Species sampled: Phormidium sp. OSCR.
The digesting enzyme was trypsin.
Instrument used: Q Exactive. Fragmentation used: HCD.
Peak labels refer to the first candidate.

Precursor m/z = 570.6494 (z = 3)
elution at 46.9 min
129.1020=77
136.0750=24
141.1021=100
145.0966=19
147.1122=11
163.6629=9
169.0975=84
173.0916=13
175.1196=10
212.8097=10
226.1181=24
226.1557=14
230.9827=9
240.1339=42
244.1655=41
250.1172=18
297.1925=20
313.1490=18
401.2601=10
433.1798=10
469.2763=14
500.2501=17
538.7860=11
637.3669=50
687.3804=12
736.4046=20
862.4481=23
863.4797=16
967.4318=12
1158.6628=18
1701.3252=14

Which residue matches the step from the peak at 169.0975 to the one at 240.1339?
The match is alanine (A): gap 71.0364, residue mass 71.0371.

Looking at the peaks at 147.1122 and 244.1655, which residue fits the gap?
The gap is 97.0533, which matches proline (P), residue mass 97.0528.

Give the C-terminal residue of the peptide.
Residue: lysine (K).

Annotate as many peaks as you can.
129.1020 [y1-H2O]; 141.1021 [a2]; 147.1122 [y1]; 169.0975 [b2]; 226.1181 [int QP]; 226.1557 [y2-H2O]; 240.1339 [b3]; 244.1655 [y2]; 297.1925 [int PAK]; 313.1490 [int PSQ]; 469.2763 [y4]; 637.3669 [y6]; 687.3804 [y13++]; 1158.6628 [y11]

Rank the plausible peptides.
APAPSQPAKPQPAPQPK, probability 99%

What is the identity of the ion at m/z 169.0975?
That peak, m/z 169.0975, is b2: the first 2 residues (AP), charge 1+.